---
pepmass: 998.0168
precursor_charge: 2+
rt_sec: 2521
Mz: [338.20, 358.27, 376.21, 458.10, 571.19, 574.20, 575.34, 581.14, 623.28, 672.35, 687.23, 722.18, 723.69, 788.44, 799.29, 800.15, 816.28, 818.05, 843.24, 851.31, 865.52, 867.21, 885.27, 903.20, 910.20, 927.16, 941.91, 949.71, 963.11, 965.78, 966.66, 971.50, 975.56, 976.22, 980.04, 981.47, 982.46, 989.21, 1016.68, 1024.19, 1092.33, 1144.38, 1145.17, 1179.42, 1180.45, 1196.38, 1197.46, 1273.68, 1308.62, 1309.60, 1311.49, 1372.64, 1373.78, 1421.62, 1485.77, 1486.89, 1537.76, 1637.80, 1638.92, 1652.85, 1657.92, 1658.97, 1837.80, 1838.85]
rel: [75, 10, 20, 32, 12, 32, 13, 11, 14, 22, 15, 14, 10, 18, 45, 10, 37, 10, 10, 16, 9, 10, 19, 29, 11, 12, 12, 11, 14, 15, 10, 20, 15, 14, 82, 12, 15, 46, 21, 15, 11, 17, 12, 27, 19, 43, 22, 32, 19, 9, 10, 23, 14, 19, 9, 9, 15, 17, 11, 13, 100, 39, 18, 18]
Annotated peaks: y2 +YR = 338.20, y5 +LGD = 623.28, y6 +V = 722.18, y7 +E = 851.31, y9 +IQ = 1092.33, y10 +S = 1179.42, y11 +E = 1308.62, y12 +L = 1421.62, y14 +SE = 1637.80, b1 +[TMT6plex]-Q = 358.27, b3 +SE = 574.20, b4 +L = 687.23, b5 +E = 816.28, b6 +S = 903.20, b7 +I = 1016.68, b8 +Q = 1144.38, b9 +E = 1273.68, b10 +V = 1372.64, b11 +L = 1485.77, b13 +GD = 1657.92, b5-NH3 = 799.29, b6-H2O = 885.27, a5 = 788.44, p-H2O 2+ = 989.21, b3 isotope = 575.34, b5-NH3 isotope = 800.15, y10 isotope = 1180.45, y11 isotope = 1309.60, b10 isotope = 1373.78, b11 isotope = 1486.89, y14 isotope = 1638.92, b13 isotope = 1658.97
Proposed peptide: [TMT6plex]-QSELESIQEVLGDYR 99%
Formula: C83[13C]4H140N21[15N]O31
Mass error: +1.6 ppm
Intensity explained: 59%
Bonds covered: 11 of 14
From protein: Microtubule-actin cross-linking factor 1, isoforms 1/2/3/4/5 (MACF1, Q9UPN3)
Protein positions: 1267-1281
Species: Homo sapiens
Precursor neutral mass: 1994.019 Da

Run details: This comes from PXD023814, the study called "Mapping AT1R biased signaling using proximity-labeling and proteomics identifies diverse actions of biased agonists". Material from Homo sapiens was analysed. Doxycycline-induced AT1R-APEX cells, biotin-phenol/H2O2 labeling, TCA precipitation, streptavidin enrichment, LysC/trypsin on-bead digestion, SL-TMT labeling and pooling, Sep-Pak C18; Orbitrap Fusion / Fusion Lumos LC-MS/MS. Sample details: material: cells (streptavidin-enriched proximity-labeled proteins); genotype: doxycycline-inducible AT1R-APEX overexpression; extract: biotin-streptavidin enrichment; method: TMT multiplexed labeling, Orbitrap. Digestion protease: trypsin. The peptide ions were fragmented by CID. The fragment scans are low resolution (about ±0.5 m/z).